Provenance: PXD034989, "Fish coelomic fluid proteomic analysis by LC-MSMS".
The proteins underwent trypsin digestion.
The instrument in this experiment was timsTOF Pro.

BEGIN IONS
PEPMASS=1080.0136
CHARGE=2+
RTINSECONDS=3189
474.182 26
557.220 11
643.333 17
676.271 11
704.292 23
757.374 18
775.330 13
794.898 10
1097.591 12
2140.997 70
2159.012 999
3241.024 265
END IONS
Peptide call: TEENVMATGELNINHYPAR - probable
Mods: none
Formula: C91H143N27O32S
Calculated mass: 2158.0113 Da
Cleavages seen: 6 of 18
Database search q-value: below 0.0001
Neutral mass: 2158.013 Da
Peak assignments:
m/z 2159.012: p
m/z 474.182: b4
m/z 704.292: b6
m/z 757.374: y6
m/z 643.333: y5
m/z 775.330: b7
m/z 1097.591: y9